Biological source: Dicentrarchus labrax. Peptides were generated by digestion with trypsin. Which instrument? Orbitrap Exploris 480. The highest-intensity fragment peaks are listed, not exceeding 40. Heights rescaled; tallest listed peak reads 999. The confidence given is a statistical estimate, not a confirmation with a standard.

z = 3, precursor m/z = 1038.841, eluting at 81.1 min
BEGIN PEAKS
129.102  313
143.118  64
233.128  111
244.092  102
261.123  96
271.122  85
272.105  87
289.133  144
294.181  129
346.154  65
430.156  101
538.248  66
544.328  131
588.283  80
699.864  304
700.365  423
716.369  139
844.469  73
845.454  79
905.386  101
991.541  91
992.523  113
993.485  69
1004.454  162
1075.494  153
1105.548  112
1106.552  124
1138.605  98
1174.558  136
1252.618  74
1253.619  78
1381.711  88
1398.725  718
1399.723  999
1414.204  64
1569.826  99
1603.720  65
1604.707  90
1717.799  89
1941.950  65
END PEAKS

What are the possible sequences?
C[Carbamidomethyl]KGLEMDAVAVNEEGIPYFFKGDHLFK [almost certain, 99%]

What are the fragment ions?
y2 at 294.181; y4 at 544.328; y6 at 716.369; y7 at 844.469; y8 at 991.541; y9 at 1138.605; y11 at 1398.725; y11^2 at 699.864; b2 at 289.133; b3 at 346.154; b5 at 588.283; b8 at 905.386; b9 at 1004.454; b10 at 1075.494; b10^2 at 538.248; b11 at 1174.558; b15 at 1603.720; y1-18 at 129.102; y11-17 at 1381.711; b2-18 at 271.122; b2-17 at 272.105; int(PY-28) at 233.128; int(NE) at 244.092; int(PY) at 261.123; int(NEEG) at 430.156; y11^2 isotope at 700.365; y11 isotope at 1399.723

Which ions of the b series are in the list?
b2, b3, b5, b8, b9, b10, b11 and b15.

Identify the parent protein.
Hemopexin (Wap65, A1YTM9), residues 31 to 57 (shared; other genes: 2).